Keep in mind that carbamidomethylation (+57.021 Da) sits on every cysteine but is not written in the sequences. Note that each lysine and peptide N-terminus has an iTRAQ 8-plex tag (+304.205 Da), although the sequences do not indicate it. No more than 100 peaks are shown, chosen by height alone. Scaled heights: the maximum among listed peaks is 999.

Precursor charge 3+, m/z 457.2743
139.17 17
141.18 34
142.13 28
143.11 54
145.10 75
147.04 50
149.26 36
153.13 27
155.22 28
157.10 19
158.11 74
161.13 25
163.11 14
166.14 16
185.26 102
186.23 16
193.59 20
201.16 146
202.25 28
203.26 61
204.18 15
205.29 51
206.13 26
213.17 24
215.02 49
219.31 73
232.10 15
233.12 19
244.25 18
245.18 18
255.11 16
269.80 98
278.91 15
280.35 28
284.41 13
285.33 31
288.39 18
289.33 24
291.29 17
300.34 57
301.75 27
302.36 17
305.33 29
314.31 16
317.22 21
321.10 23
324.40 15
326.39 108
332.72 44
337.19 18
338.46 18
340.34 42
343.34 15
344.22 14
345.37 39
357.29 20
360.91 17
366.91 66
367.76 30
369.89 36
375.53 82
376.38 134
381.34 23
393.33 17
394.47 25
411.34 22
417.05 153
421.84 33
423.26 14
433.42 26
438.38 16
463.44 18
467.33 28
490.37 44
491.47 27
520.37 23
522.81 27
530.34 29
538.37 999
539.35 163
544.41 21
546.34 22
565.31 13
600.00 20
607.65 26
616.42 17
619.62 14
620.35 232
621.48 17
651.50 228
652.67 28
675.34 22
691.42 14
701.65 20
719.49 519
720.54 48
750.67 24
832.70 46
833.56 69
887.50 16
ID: EGEVISK (75%); or something else (25%)
Assigned peaks:
- y2(2+), 269.80
- y3(2+), 326.39
- y4(2+), 375.53
- b5(2+), 417.05
- y2-H2O, 520.37
- y2, 538.37
- y2 13C, 539.35
- b3, 620.35
- b3 13C, 621.48
- y3, 651.50
- y3 13C, 652.67
- b4, 719.49
- b4 13C, 720.54

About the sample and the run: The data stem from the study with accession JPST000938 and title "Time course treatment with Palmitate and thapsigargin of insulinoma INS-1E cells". This sample is of Rattus rattus origin. Conditions of this sample: material: INS-1E insulinoma cells; strain: INS-1E. The enzyme used for digestion was trypsin. Mass spectrometer LTQ Orbitrap Velos, fragmentation CID. The fragment scans are low resolution (about ±0.5 m/z).